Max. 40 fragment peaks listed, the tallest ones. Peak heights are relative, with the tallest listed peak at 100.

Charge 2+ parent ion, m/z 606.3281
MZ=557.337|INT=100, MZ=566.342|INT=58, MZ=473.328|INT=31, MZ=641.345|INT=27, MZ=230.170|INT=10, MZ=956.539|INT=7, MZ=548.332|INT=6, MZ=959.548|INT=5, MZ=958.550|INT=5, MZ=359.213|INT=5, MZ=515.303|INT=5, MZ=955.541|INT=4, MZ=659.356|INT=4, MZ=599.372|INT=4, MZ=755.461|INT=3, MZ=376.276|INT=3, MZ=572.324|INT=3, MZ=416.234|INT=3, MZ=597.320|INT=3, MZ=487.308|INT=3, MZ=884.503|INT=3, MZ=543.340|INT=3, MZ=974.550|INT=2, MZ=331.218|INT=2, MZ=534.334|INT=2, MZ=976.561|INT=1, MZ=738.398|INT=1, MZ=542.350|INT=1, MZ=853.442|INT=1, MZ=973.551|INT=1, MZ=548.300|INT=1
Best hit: (tmt)-EGVGS(ph)PK(tmt) [99%]
Modified residues: a TMT 6/10/11-plex tag on the N-terminus, phosphorylation on S5 and a TMT 6/10/11-plex tag on K7; Calculated mass: 1210.6364 Da; Error: +4.3 ppm; Cleavages seen: 6 of 6; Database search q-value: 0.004; Source protein: E3 ubiquitin-protein ligase UBR4 (Ubr4, A2AN08); Residues: 453-459; Species: Mus musculus; Measured neutral mass: 1210.642 Da
Annotation: cleaved tag 230.170, a1 331.218, b1 359.213, y1 376.276, b2 416.234, y2 473.328, a3 487.308, b3 515.303, y3-H3PO4 542.350, prec-H3PO4^2 557.337, b4 572.324, prec-H2O^2 597.320, y4-H3PO4 599.372, b5-H3PO4 641.345, b6-H3PO4 738.398, y6-H3PO4 755.461, y6 853.442

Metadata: organism=Mus musculus. Recorded for this sample: strain: C57BL/6J; material: quadriceps muscle; extract: TiO2 phosphopeptide enrichment (acetyl-lysine flow-through); sex: male; mixed groups: young, aged, aged + Corylin, pooled reference. The proteins had been digested by trypsin. Recorded on Orbitrap Fusion Lumos.